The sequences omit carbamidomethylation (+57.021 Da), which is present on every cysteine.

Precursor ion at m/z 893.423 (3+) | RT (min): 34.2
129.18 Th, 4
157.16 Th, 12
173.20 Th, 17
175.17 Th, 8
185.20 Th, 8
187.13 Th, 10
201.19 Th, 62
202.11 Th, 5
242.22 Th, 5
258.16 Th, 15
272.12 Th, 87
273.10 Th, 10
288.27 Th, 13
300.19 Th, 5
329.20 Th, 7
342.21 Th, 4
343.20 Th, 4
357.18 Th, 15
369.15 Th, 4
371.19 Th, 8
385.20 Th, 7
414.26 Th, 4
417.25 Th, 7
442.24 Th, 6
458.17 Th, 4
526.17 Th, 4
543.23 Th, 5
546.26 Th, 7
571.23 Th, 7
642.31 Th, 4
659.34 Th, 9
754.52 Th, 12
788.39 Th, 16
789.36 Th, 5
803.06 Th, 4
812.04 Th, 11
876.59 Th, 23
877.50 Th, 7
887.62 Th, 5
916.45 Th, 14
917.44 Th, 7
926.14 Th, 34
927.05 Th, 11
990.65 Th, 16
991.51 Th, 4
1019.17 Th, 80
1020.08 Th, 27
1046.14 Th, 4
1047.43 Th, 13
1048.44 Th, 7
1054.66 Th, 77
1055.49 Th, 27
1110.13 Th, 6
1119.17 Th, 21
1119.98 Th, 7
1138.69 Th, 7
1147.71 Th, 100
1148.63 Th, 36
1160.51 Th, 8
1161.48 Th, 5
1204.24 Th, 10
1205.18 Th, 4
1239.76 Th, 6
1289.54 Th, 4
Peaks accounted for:
175.17: y1
288.27: y2
417.25: y3
546.26: y4
659.34: y5
788.39: y6
916.45: y7
1047.43: y8
1160.51: y9
1289.54: y10
754.52: y12^2
812.04: y13^2
876.59: y14^2
926.14: y15^2
990.65: y16^2
1019.17: y17^2
1054.66: y18^2
1119.17: y19^2
1147.71: y20^2
1204.24: y21^2
1239.76: y22^2
201.19: b2
272.12: b3
385.20: b4
442.24: b5
571.23: b6
157.16: y1-H2O
1110.13: y19-H2O^2
1138.69: y20-H2O^2
173.20: a2
357.18: a4
414.26: a5
543.23: a6
887.62: prec-H2O^3
789.36: y6 iso1
917.44: y7 iso1
1048.44: y8 iso1
1161.48: y9 iso1
Sequences that fit:
- AEALGEAGEVEDSMELMKEIEELR - 0.99
Chemical formula: C111H184N28O44S2; Theoretical neutral mass: 2677.2463 Da; Bond coverage: 21 of 23; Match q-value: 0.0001; From protein: Putative RNA-binding protein Alsin2 (Alsin2, Q9VVI1); Location: 145-168; Species: Drosophila melanogaster; Order not shown by the fragments: A1-E2, S13-M14

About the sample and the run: Species listed for the study: Drosophila melanogaster and Homo sapiens. Sample details: strain: S2. The protease here was trypsin. Measurements were performed with Orbitrap Fusion as the instrument. Fragment masses are of low resolution, good to about 0.5 m/z.